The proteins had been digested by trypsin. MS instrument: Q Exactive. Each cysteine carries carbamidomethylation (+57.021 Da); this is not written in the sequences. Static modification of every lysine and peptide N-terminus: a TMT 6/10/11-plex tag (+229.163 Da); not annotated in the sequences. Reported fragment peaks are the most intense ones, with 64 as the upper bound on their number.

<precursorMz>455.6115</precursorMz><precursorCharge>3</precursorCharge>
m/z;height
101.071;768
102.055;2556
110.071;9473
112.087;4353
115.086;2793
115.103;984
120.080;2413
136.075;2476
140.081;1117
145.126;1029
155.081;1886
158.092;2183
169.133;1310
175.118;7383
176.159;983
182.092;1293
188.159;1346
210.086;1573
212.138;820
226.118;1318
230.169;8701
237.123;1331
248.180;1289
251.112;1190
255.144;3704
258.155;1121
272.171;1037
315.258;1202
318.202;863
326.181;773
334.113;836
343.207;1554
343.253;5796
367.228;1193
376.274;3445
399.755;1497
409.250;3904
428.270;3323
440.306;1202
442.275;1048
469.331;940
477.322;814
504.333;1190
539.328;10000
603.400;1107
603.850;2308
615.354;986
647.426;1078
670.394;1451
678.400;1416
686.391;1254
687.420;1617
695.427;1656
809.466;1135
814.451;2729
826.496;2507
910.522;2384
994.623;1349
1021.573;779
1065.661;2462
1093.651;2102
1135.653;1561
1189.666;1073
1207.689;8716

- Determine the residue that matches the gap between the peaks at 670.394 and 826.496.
  Observed difference: 156.102. Matching residue: arginine (R). Residue mass: 156.101.

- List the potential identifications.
  PTIERPVAPR, 99%

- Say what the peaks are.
  y5: 539.328
cleaved tag: 230.169
y1: 175.118
imm. R-17: 112.087
y2-17: 255.144
b2: 428.270
imm. E: 102.055
b5: 826.496
a8: 1065.661
y1-17: 158.092
b8: 1093.651
y6: 695.427
y3: 343.207
b4: 670.394
y6-17: 678.400
b5-17: 809.466
y4: 442.275
y2: 272.171
y9-17: 1021.573
y3-17: 326.181

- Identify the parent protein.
  Ig-like domain-containing protein (NEMVEDRAFT_v1g384, A7SVH4), residues 213 to 222.

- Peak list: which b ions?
  b2, b4, b5 and b8.

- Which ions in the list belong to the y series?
  y1, y2, y3, y4, y5 and y6.

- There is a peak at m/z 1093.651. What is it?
  Peak m/z 1093.651 -> b8: the first 8 residues (PTIERPVA), charge 1+.